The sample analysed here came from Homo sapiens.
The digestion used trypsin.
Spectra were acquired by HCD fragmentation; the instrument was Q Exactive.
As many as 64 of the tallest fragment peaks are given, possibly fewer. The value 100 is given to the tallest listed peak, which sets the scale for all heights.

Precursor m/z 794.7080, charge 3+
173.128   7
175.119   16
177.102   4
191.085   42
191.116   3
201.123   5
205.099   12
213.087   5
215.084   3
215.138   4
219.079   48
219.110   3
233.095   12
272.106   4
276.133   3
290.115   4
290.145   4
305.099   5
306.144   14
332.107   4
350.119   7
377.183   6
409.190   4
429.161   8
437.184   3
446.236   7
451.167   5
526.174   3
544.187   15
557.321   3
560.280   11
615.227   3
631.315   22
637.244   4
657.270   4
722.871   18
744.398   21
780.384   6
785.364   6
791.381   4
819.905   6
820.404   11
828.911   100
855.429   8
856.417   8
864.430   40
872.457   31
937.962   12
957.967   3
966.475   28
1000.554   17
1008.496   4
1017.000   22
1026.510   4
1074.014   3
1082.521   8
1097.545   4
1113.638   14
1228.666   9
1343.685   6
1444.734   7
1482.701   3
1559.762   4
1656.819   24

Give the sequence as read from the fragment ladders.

The precursor ion (m/z 794.7080, charge 3+) has a neutral mass of 2381.102 Da.

y-ion series, C-terminus onward, starting at 19.018 (water plus a proton):
y1 175.119: +156.101 = R
y2 290.145: +115.026 = D
y(n) 446.236: +156.091 = tentatively R, or G + V, order unknown
y(n) 560.280: +114.044 = N
y(n) 631.315: +71.035 = A
y(n) 744.398: +113.083 = L/I
y(n) 872.457: +128.059 = Q
y(n) 1000.554: +128.097 = K
y(n) 1113.638: +113.084 = L/I
y(n) 1228.666: +115.028 = D
y(n) 1343.685: +115.019 = D
y(n) 1444.734: +101.049 = T
y(n) 1559.762: +115.028 = D
y(n) 1656.819: +97.057 = P
Interval from the last y ion to the full peptide (MH+): 725.29 = a gap (residues unknown)

b ladder, read from the N-terminal end, beginning with a proton (1.007):
b2 219.079: +218.072 = tentatively A + M(+15.99), or M + S, order unknown
b3 350.119: +131.040 = M
b4 451.167: +101.048 = T

The complement of y 1656.819 lies 275.13 from b 451.167: tentatively F + Q, or K + M(+15.99), order unknown

Combined: (218.072 Da)MT(275.13 Da)PDTDDLKQLAN(156.091 Da)DR. These steps give only the mass of each gap. Leu and Ile weigh the same, so both are written L.

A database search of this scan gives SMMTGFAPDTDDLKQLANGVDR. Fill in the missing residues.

SM weighs 218.073, for the gap of 218.072.
GFA weighs 275.127, for the gap of 275.13.
GV weighs 156.090, for the gap of 156.091.
Calculated mass 2381.099 Da; observed 2381.102 Da.

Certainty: 99%
Fragment matches: {"175.119": "y1", "290.145": "y2", "446.236": "y4", "560.280": "y5", "631.315": "y6", "744.398": "y7", "872.457": "y8", "1000.554": "y9", "1113.638": "y10", "557.321": "y10²⁺", "1228.666": "y11", "1343.685": "y12", "1444.734": "y13", "722.871": "y13²⁺", "1559.762": "y14", "780.384": "y14²⁺", "1656.819": "y15", "828.911": "y15²⁺", "864.430": "y16²⁺", "937.962": "y17²⁺", "966.475": "y18²⁺", "1017.000": "y19²⁺", "1082.521": "y20²⁺", "219.079": "b2", "350.119": "b3", "451.167": "b4", "855.429": "y8-NH3", "819.905": "y15-H2O²⁺", "820.404": "y15-NH3²⁺", "957.967": "y18-NH3²⁺", "1074.014": "y20-NH3²⁺", "332.107": "b3-H2O", "637.244": "b6-H2O", "191.085": "a2", "177.102": "internal-GF-CO", "205.099": "internal-GF", "213.087": "internal-PD", "215.084": "internal-MT-H2O", "233.095": "internal-MT", "272.106": "internal-MTG-H2O", "276.133": "internal-GFA", "290.115": "internal-MTG", "306.144": "internal-TGF", "377.183": "internal-TGFA", "429.161": "internal-PDTD", "437.184": "internal-MTGF", "544.187": "internal-PDTDD", "657.270": "internal-PDTDDL"}